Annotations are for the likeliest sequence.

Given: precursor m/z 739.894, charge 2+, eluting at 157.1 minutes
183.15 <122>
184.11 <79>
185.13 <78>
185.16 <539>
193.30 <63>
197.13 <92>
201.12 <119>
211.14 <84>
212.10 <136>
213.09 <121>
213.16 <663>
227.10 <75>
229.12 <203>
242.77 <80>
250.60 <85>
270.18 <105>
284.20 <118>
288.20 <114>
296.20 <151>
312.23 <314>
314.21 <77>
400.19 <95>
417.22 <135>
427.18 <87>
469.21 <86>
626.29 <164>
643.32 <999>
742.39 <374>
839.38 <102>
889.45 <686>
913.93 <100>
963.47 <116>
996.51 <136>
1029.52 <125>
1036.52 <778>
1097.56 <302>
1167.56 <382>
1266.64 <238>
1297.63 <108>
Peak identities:
m/z 417.22: y3 +NQR
m/z 643.32: y5 +PE
m/z 742.39: y6 +V
m/z 889.45: y7 +F
m/z 1036.52: y8 +F
m/z 1167.56: y9 +M
m/z 1266.64: y10 +V
m/z 213.16: b2 +LV
m/z 312.23: b3 +V
m/z 400.19: y3-NH3
m/z 626.29: y5-NH3
m/z 185.16: a2
m/z 197.13: internal VP
m/z 227.10: internal PE
m/z 469.21: internal PENQ
Match: LVVMFFVPENQR
Confidence: 99%
Theoretical neutral mass: 1477.7752 Da | Explained intensity: 67% | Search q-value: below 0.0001 | Source protein: PTS system, IIA component (CT0629, Q8KEQ6) | Position in protein: 100-111 | Neutral mass: 1477.773 Da | Residues whose order the peaks leave open: L1-V2, P8-E9, N10-R12

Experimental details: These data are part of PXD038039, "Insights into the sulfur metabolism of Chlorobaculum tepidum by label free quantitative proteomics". Organism(s): Chlorobaculum tepidum TLS. Proteins were proteolysed with trypsin. Fragmentation | HCD.